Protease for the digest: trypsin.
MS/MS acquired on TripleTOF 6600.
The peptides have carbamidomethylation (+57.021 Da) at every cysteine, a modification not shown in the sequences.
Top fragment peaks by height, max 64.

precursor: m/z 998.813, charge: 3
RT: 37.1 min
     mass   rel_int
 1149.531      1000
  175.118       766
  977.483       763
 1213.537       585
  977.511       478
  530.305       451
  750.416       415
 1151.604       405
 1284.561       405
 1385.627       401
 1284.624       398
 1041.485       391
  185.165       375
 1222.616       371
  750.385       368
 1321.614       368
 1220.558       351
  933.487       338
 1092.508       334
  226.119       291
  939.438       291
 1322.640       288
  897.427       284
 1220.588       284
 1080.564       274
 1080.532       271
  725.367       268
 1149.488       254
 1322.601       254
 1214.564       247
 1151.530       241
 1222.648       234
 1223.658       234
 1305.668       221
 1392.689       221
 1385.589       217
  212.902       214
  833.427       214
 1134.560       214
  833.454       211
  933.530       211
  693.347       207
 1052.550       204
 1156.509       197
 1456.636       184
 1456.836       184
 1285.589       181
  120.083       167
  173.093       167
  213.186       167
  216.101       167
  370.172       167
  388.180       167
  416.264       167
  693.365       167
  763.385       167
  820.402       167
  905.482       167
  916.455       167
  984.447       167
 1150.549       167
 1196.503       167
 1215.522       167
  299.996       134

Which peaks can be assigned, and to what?
imm. F 120.08
internal AT 173.09
y1 175.12
a2 185.17
internal SGA 216.10
y3 416.26
y4 530.31
y5 693.37
b15-H2O(2+) 725.37
y6 750.39
b7 763.39
b8 820.40
y7-CH4SO 833.43
y7 897.43
b9-NH3 916.46
b9 933.49
b21(2+) 977.48
y8 984.45
y9 1041.49
b10 1080.56
y10-CH4SO 1092.51
b11-NH3 1134.56
y11-CH4SO 1149.53
y11-CH4SO isotope 1150.55
b25(2+) 1151.53
b11 1151.60
y10 1156.51
y11-NH3 1196.50
y11 1213.54
y12-CH4SO 1220.56
b12 1222.65
b12 isotope 1223.66
y12 1284.56
b13-H2O 1305.67
y13-CH4SO 1321.61
y13-CH4SO isotope 1322.60
y13-CH4SO isotope 1322.64
y13 1385.63
b14-H2O 1392.69
y14 1456.64

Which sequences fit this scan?
LVNANNHGLFAATSGAATAGDGSM(+15.99)GYNQIR
How sure: 99%